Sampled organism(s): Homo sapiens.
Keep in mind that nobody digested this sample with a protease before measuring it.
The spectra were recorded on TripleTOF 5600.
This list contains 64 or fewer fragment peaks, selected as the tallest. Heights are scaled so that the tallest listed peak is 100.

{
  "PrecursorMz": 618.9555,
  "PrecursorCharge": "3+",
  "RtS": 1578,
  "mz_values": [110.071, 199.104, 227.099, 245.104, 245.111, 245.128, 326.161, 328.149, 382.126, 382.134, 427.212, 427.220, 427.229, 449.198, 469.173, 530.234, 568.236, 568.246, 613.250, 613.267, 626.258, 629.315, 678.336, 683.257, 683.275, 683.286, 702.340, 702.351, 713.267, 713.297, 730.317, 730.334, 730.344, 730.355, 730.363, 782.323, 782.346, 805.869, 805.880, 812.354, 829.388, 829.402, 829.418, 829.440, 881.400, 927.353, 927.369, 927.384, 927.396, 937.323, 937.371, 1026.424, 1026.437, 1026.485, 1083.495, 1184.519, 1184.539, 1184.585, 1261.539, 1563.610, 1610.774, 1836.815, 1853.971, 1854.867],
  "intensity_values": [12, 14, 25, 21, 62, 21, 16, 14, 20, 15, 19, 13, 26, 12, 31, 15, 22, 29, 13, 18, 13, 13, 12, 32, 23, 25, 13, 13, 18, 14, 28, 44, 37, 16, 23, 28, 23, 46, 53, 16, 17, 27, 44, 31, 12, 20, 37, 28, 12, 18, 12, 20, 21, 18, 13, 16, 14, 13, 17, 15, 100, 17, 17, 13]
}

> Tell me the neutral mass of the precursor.
1853.845 Da, found by subtracting 1.00728 from the m/z and multiplying the difference by 3.

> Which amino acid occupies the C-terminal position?
Glutamate (E).

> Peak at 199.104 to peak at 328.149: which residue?
The gap amounts to 129.045; the matching residue is glutamate (E) at residue mass 129.043.

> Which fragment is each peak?
245.111 y2 +PE, 626.258 y5 +HED, 713.267 y6 +S, 812.354 y7 +V, 927.369 y8 +D, 1026.437 y9 +V, 199.104 b2 +TP, 328.149 b3 +E, 427.220 b4 +V, 730.344 b7 +TCV, 829.418 b8 +V, 1610.774 b15, 805.869 b15++, 227.099 y2-H2O, 702.351 a7, 613.267 precursor-NH3+++, 382.134 internal HED, 469.173 internal SHED, 530.234 internal PEVTC, 110.071 H immonium

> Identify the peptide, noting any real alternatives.
TPEVTCVVVDVSHEDPE (confidence 99%)

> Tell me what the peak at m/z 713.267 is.
The ion observed at m/z 713.267 is y6. It represents the last 6 residues (SHEDPE), charge 1+.

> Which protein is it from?
Immunoglobulin gamma-1 heavy chain (P0DOX5), residues 258 to 274; it is shared, with other genes numbering 3.

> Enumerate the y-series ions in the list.
y2, y5, y6, y7, y8 and y9.